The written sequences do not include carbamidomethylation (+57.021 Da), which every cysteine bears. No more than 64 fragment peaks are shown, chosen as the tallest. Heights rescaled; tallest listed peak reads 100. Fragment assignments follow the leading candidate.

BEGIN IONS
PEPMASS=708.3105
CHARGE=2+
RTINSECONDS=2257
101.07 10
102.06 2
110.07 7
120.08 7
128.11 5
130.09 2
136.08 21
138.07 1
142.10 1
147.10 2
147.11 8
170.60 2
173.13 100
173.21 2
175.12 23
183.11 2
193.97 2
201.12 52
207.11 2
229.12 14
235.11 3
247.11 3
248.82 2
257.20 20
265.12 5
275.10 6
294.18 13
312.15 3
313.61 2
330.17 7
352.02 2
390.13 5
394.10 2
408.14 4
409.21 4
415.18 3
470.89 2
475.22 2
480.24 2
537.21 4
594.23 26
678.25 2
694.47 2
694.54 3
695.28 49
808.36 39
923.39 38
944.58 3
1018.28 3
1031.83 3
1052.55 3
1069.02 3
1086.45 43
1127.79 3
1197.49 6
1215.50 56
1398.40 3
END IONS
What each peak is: 102.06 (imm E), 136.08 (imm Y), 173.13 (a2), 175.12 (y1), 183.11 (b2-H2O), 201.12 (b2), 229.12 (int VE), 312.15 (b3-H2O), 330.17 (b3), 390.13 (int EYD-H2O), 408.14 (int EYD), 475.22 (b4-H2O), 537.21 (y4), 594.23 (y5), 678.25 (y6-NH3), 695.28 (y6), 808.36 (y7), 923.39 (y8), 1086.45 (y9), 1197.49 (y10-H2O), 1215.50 (y10)
Matches:
* TVEYDLTGSCDR [99%]
Modifications: only the fixed ones
Matched intensity: 77%
Source protein: Sly1-related (A0A3Q0KII1)
Protein's organism: Schistosoma mansoni

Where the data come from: Sample organism: Schistosoma mansoni. Conditions of this sample: material: esophageal fragment; time: adult, 45 days after mouse infection. Cleavage enzyme: trypsin.